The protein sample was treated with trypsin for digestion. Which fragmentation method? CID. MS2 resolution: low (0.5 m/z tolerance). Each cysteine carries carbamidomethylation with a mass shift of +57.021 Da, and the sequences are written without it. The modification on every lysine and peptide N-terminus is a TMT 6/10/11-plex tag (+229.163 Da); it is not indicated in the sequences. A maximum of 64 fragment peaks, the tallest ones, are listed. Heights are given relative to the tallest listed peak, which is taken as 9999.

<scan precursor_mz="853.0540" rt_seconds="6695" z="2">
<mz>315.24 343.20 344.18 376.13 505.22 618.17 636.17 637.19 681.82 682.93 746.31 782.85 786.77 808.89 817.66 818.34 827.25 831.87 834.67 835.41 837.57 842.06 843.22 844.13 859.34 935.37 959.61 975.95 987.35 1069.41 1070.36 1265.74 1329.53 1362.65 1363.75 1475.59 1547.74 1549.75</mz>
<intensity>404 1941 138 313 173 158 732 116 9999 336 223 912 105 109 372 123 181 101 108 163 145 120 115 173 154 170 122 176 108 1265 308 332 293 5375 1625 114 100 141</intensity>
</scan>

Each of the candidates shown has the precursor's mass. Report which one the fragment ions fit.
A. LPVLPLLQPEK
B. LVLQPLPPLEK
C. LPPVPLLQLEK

C. Per candidate, the matched b and y ions number 9 for A, 7 for B and 13 for C.

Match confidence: near certain, 99%
Ions assigned:
315.24 → a1
343.20 → b1
376.13 → y1
636.17 → b4
637.19 → b4 isotope
681.82 → y10++
746.31 → y4
1069.41 → y7
1265.74 → y9
1329.53 → b10
1362.65 → y10
1363.75 → y10 isotope